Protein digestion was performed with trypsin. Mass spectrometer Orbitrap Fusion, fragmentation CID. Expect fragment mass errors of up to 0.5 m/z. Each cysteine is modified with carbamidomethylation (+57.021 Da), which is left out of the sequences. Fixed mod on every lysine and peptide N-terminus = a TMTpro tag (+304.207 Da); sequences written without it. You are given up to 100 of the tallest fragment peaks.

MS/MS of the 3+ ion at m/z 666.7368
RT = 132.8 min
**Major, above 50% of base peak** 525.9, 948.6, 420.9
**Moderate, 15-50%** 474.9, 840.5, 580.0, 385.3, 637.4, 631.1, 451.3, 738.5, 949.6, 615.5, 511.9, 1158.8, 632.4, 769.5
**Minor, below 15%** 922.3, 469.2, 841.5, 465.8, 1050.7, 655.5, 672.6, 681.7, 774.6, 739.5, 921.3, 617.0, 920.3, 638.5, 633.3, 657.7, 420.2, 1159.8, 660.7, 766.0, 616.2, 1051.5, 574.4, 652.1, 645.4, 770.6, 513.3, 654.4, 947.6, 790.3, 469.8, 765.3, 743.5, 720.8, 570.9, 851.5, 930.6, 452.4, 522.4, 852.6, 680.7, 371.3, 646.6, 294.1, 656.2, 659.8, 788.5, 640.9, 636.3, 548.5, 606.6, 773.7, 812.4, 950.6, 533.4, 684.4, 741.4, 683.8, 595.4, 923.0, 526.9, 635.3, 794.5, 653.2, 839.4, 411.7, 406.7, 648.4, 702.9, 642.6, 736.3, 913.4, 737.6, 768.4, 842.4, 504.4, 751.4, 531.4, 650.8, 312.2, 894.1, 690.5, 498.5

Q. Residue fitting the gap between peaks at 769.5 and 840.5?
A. With a residue mass of 71.0, alanine (A) matches the gap of 71.0.

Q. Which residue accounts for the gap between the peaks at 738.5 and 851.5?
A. The interval measures 113.0 and matches leucine or isoleucine (L/I), residue mass 113.1.

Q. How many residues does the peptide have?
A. It contains 12 residues.

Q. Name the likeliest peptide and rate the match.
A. DLVHAPLPLTWK
Match probability: 0.99
Alternatives: none

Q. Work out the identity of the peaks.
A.
385.3,b_4 2+
420.2,b_1
420.9,b_5 2+
451.3,y_1
452.4,y_1 iso1
469.2,b_6 2+
474.9,y_5 2+
525.9,b_7 2+
533.4,b_2
574.4,b_8 2+
580.0,y_7 2+
615.5,y_8 2+
631.1,b_9 2+
637.4,y_2
638.5,y_2 iso1
672.6,b_10-H2O 2+
681.7,b_10 2+
738.5,y_3
739.5,y_3 iso1
769.5,b_4
770.6,b_4 iso1
774.6,b_11 2+
840.5,b_5
841.5,b_5 iso1
851.5,y_4
948.6,y_5
949.6,y_5 iso1
1050.7,b_7
1051.5,b_7 iso1
1158.8,y_7
1159.8,y_7 iso1